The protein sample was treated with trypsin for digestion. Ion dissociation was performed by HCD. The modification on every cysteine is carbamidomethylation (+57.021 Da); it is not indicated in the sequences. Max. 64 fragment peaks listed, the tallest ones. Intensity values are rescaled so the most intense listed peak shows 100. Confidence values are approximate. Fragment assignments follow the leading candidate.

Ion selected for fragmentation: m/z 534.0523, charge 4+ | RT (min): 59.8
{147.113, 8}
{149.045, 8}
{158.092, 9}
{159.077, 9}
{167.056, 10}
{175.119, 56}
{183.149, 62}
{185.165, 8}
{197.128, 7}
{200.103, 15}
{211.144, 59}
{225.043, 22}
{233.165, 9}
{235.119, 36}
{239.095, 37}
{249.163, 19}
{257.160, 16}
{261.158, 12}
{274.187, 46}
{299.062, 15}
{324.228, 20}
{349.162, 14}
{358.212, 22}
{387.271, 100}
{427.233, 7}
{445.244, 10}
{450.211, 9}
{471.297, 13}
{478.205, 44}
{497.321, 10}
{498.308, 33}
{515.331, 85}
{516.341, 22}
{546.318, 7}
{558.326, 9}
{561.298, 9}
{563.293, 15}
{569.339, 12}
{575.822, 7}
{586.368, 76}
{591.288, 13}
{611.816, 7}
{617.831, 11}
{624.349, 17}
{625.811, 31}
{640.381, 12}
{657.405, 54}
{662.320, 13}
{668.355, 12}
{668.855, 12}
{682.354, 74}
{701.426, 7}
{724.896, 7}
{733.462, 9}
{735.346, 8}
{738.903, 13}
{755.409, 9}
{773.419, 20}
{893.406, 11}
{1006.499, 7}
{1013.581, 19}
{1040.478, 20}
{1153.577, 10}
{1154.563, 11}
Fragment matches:
* 175.119 = y(1) +R
* 274.187 = y(2) +V
* 387.271 = y(3) +I
* 515.331 = y(4) +Q
* 586.368 = y(5) +A
* 657.405 = y(6) +A
* 1013.581 = y(9) +NEI
* 575.822 = y(10)++ +H
* 624.349 = y(11)++ +P
* 211.144 = b(2) +IP
* 324.228 = b(3) +I
* 471.297 = b(4) +F
* 558.326 = b(5) +S
* 773.419 = b(8) +ASG
* 617.831 = b(12)++
* 682.354 = b(13)++ +E
* 738.903 = b(14)++ +I
* 158.092 = y(1)-NH3
* 257.160 = y(2)-NH3
* 497.321 = y(4)-H2O
* 498.308 = y(4)-NH3
* 569.339 = y(5)-NH3
* 640.381 = y(6)-NH3
* 755.409 = b(8)-H2O
* 183.149 = a(2)
* 159.077 = internal SA
* 200.103 = internal AQ
* 233.165 = internal IF-CO
* 235.119 = internal PH
* 261.158 = internal IF
* 349.162 = internal PHN
* 358.212 = internal PIF
* 445.244 = internal PIFS
* 478.205 = internal PHNE
* 591.288 = internal PHNEI
Assignment: IPIFSASGLPHNEIAAQIVR - 0.99
Formula: C97H157N27O27
Monoisotopic mass: 2132.1742 Da
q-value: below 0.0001
Order not fixed by the main ion series: I1-P2, A6-G8